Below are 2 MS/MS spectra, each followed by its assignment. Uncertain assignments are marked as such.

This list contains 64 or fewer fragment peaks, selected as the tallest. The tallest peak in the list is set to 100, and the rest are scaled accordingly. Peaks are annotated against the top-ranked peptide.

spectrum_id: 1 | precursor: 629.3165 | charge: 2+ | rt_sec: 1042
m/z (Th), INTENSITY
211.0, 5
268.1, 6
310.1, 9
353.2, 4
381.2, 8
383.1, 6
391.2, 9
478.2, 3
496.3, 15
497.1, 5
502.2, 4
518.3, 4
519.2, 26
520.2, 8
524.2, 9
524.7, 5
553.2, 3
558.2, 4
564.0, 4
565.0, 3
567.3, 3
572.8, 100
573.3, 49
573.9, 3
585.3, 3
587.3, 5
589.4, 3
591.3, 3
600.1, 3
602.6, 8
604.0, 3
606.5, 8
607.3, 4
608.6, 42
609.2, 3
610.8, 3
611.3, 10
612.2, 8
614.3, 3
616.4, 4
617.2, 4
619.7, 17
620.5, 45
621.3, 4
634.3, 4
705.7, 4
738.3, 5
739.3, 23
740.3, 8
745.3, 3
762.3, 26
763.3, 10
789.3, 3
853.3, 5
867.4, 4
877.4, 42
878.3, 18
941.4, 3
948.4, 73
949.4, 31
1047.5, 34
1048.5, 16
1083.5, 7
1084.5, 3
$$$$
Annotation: 391.2 [y3+ +CIR], 519.2 [y4+ +Q], 634.3 [y5+ +D], 762.3 [y6+ +Q], 877.4 [y7+ +D], 948.4 [y8+ +A], 1047.5 [y9+ +V], 524.2 [y9++], 572.8 [y10++ +P], 211.0 [b2+ +LP], 310.1 [b3+ +V], 381.2 [b4+ +A], 496.3 [b5+ +D], 739.3 [b7+ +QD], 867.4 [b8+ +Q], 1083.5 [b10+ +CI], 502.2 [y4-NH3+], 617.2 [y5-NH3+], 745.3 [y6-NH3+], 478.2 [b5-H2O+], 353.2 [a4+], 620.5 [p-H2O++], 497.1 [b5+ isotope], 520.2 [y4+ isotope], 740.3 [b7+ isotope], 763.3 [y6+ isotope], 878.3 [y7+ isotope], 949.4 [y8+ isotope], 1048.5 [y9+ isotope], 1084.5 [b10+ isotope]
Proposed peptide: LPVADQDQCIR (99%)

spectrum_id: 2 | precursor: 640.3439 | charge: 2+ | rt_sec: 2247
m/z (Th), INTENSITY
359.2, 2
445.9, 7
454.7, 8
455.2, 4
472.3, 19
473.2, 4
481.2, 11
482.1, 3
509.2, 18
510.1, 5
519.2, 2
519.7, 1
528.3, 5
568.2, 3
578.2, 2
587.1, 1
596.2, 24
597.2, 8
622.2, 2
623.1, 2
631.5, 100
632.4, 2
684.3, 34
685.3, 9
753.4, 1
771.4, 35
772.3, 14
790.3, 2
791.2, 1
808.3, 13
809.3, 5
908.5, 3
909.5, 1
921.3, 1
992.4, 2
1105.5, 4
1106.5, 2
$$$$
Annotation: 808.3 [y6+], 472.3 [b5+], 790.3 [y6-H2O+], 1105.5 [a10+], 596.2 [y10-H2O++ or y10-NH3++], 631.5 [p-H2O++], 473.2 [b5+ isotope], 809.3 [y6+ isotope]
Proposed peptide: ASEALQHPWLK (35%)

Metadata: The sample comes from Homo sapiens. The study asks which serum proteins travel with IgA1 in circulating immune complexes in IgA nephropathy. Serum IgA1 from patients and healthy controls was purified and separated by size exclusion chromatography into three molecular forms: immune complexes, polymeric IgA1 and monomeric IgA1. Each form was proteolytically digested and its proteome profiled by LC-MS. Enzyme used for proteolysis: trypsin. The experiment used LTQ Orbitrap Velos as its mass spectrometer. The fragment scans are low resolution (about ±0.5 m/z).